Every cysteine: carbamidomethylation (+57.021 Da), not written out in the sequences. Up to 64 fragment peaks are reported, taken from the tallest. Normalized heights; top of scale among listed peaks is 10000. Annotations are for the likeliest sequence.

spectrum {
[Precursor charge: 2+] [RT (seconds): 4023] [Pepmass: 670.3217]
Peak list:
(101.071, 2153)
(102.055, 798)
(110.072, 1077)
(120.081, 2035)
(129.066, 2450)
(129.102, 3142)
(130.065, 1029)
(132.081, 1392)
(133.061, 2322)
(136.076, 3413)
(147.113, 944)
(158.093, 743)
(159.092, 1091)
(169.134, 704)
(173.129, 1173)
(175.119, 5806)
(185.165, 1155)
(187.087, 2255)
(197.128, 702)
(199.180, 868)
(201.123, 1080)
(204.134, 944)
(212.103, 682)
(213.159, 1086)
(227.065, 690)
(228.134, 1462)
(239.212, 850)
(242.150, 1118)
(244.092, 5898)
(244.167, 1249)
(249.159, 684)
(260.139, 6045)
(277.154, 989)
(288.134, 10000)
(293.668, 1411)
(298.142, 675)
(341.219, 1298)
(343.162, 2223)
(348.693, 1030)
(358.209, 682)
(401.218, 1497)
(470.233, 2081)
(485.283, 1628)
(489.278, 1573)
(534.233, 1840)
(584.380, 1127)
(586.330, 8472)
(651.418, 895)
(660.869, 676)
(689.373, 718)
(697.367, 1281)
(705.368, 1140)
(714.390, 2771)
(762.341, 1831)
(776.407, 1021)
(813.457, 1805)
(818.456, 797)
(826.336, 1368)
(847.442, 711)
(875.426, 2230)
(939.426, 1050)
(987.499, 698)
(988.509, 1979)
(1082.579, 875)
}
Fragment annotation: b2 (288.134), a2 (260.139), y1 (175.119), Imm-Y (136.076), y7-CH4SO (875.426), y4-CH4SO (470.233), y8-CH4SO (988.509), y4 (534.233), y6-CH4SO (762.341), b3 (401.218), y6 (826.336), Imm-W (159.092), y7 (939.426), Imm-E (102.055), y1-NH3 (158.093)
Best match: TWILYEPM(ox)DR
Estimated probability: 0.99
PTMs: oxidation on M8
Elemental formula: C61H90N14O18S
Theoretical neutral mass: 1338.6278 Da
Error: +0.8 ppm
Bonds covered: 5 of 9
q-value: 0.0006
Measured neutral mass: 1338.629 Da
Residues whose order the peaks leave open: T1-W2, Y5-E6, P7-D9

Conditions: Biological source: Arabidopsis thaliana. Protein cleavage by trypsin. Instrument used: Q Exactive HF-X. Fragmentation used: HCD.